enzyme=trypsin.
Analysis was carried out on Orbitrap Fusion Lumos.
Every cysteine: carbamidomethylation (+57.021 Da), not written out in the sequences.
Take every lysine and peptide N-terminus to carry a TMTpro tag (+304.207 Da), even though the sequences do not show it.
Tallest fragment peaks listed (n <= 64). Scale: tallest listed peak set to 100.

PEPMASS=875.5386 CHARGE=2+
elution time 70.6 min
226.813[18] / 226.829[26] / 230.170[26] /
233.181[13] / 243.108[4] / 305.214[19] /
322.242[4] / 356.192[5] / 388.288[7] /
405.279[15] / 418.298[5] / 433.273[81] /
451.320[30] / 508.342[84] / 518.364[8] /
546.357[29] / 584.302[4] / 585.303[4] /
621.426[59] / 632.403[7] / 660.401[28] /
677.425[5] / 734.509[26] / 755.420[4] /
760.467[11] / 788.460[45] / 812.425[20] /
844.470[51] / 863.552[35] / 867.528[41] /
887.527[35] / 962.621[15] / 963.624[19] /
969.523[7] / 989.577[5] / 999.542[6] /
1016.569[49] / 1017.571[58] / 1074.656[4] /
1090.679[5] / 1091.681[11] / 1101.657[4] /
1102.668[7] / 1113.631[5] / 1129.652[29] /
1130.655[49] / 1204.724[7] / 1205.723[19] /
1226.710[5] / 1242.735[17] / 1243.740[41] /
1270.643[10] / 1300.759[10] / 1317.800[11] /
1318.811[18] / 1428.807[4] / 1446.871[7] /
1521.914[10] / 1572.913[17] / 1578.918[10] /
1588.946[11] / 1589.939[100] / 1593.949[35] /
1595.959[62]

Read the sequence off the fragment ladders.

With a charge of 2+, the precursor at m/z 875.5386 amounts to 1749.063 Da as a neutral molecule.

y series, read from the C-terminus, starting from water plus a proton (19.018):
y1 451.320: +432.302 = K(+304.21)
y2 508.342: +57.022 = G
y3 621.426: +113.084 = L/I
y4 734.509: +113.083 = L/I
y5 863.552: +129.043 = E
y6 962.621: +99.069 = V
y7 1090.679: +128.058 = Q
y8 1204.724: +114.045 = N
y9 1317.800: +113.076 = L/I
Final y -> MH+: 432.27 = Q with the terminal +304.21

Take a proton (1.007) as the start and read the b series from the N-terminus:
b1 433.273: +432.266 = Q with the terminal +304.21
b2 546.357: +113.084 = L/I
b3 660.401: +114.044 = N
b4 788.460: +128.059 = Q
b5 887.527: +99.067 = V
b6 1016.569: +129.042 = E
b7 1129.652: +113.083 = L/I
b8 1242.735: +113.083 = L/I
MH+ minus water minus the last b ion: 489.32 = a gap, perhaps G + K(+304.21)

Sequence matched: QLNQVEILGK (theoretical mass 1749.065 Da). The steps do not tell L from I, so the letters chosen there are not shown by the ladders.

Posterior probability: 99%
Assignments: {"y1": 451.320, "y2": 508.342, "y3": 621.426, "y4": 734.509, "y5": 863.552, "y6": 962.621, "y7": 1090.679, "y8": 1204.724, "y9": 1317.800, "b1": 433.273, "b2": 546.357, "b3": 660.401, "b4": 788.460, "b5": 887.527, "b6": 1016.569, "b7": 1129.652, "b8": 1242.735, "b6-NH3": 999.542, "a1": 405.279, "a2": 518.364, "a3": 632.403, "a4": 760.467, "a7": 1101.657, "int NQ": 243.108, "int LNQ": 356.192, "whole tag": 305.214, "b6 13C": 1017.571}